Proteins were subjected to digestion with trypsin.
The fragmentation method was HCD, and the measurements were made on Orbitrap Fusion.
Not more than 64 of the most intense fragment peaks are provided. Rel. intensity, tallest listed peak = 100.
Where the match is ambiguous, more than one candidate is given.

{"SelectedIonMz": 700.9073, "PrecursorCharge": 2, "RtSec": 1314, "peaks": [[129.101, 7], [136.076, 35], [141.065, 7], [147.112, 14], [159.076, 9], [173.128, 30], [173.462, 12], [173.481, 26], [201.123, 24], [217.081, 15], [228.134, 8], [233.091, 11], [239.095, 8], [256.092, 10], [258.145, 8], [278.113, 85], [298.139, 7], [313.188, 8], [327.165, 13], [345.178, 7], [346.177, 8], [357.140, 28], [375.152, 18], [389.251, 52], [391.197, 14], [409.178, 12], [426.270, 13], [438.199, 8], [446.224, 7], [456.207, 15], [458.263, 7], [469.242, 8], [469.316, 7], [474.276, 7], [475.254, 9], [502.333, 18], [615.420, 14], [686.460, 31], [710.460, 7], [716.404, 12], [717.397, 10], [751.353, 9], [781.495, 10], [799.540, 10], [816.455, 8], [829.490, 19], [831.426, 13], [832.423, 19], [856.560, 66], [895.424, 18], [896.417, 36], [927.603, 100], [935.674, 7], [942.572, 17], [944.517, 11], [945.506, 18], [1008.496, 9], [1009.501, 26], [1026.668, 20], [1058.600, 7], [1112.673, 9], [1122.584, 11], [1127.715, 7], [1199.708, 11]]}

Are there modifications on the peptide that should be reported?
Yes, record a diglycine remnant of ubiquitin on K12.

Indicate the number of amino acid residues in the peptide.
Its length is 13 residues.

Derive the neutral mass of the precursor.
Multiplying (m/z − 1.00728) by 2 gives a neutral mass of 1399.800 Da.

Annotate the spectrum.
y1 +K	147.112
y2 +K(gg)	389.251
y3 +I	502.333
y4 +L	615.420
y5 +A	686.460
y6 +I	799.540
y7 +G	856.560
y8 +A	927.603
y9 +V	1026.668
y10 +T	1127.715
b2 +GT	159.076
b4 +DT	375.152
y1-H2O	129.101
b2-H2O	141.065
b3-H2O	256.092
b4-H2O	357.140
b5-H2O	456.207
int(VAG)	228.134
int(AGIA)	313.188
int(LIK(gg))	469.316

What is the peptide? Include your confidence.
GTDTVAGIALIK(gg)K 99%

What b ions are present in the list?
b2 and b4.